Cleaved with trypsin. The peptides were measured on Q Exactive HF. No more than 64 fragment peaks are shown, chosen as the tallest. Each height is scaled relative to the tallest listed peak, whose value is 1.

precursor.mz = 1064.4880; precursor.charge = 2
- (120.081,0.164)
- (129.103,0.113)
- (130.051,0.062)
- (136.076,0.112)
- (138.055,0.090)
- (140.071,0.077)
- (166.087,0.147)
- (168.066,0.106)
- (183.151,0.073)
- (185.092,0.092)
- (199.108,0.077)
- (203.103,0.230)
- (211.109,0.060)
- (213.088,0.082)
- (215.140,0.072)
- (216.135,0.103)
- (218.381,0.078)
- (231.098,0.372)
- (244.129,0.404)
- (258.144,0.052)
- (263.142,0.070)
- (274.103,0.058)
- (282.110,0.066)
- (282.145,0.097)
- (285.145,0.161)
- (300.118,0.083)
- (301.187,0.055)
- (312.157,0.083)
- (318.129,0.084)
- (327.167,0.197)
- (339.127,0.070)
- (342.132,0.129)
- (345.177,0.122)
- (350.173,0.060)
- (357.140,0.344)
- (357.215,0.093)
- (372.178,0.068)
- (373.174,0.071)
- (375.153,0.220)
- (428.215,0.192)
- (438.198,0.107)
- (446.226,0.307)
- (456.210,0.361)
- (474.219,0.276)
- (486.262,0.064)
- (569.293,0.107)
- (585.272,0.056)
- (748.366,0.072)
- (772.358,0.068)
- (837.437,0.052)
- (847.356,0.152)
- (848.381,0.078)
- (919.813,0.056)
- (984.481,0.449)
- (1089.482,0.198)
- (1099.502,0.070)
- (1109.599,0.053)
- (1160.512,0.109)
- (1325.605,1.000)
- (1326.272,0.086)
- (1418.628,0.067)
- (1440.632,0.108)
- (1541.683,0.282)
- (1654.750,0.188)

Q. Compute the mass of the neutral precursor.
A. 2126.961 Da, i.e. (m/z − 1.00728) × 2.

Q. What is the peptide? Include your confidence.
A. TESGVITDPEDSRFDLEAF (prob. 99%)

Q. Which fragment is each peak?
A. 120.081 [imm(F)], 166.087 [y1], 203.103 [a2], 213.088 [b2-H2O], 215.140 [int(IT)], 231.098 [b2], 244.129 [int(SGV)], 274.103 [int(ESG)], 300.118 [b3-H2O], 318.129 [b3], 342.132 [int(DPE)], 357.140 [b4-H2O], 357.215 [int(SGVI)], 373.174 [int(ESGV)], 375.153 [b4], 446.226 [a5], 456.210 [b5-H2O], 474.219 [b5], 569.293 [b6-H2O], 984.481 [y8], 1099.502 [y9], 1325.605 [y11], 1440.632 [y12], 1541.683 [y13], 1654.750 [y14]

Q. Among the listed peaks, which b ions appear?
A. b2, b3, b4 and b5.

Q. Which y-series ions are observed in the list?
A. y1, y8, y9, y11, y12, y13 and y14.

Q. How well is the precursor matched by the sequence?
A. The computed m/z is 1064.4895; the error is therefore -1.4 ppm.

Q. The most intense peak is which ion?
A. m/z 1325.605 represents y11, namely the last 11 residues (PEDSRFDLEAF), charge 1+.